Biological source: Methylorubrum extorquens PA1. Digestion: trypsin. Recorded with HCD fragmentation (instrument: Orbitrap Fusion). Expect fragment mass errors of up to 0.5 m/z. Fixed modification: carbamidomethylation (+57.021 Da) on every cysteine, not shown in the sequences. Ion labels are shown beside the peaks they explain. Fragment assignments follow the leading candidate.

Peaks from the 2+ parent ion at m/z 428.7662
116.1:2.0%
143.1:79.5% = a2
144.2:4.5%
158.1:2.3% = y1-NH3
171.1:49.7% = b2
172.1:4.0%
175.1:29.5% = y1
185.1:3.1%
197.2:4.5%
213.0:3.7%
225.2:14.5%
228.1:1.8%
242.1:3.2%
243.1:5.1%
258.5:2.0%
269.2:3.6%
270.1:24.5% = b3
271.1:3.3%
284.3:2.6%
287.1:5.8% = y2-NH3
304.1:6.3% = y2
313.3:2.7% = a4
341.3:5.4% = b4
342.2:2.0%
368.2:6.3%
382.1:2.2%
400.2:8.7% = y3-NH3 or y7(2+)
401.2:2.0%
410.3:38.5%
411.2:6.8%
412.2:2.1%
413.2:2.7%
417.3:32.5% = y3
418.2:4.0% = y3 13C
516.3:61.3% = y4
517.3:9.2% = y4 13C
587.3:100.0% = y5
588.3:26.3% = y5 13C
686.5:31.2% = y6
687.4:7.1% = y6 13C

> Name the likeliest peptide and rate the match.
GLVAVLER (prob. 0.99)

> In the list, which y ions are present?
y1, y2, y3, y4, y5 and y6.

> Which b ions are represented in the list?
b2, b3 and b4.

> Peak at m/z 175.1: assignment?
m/z 175.1: y1, the last residue (R), charge 1+.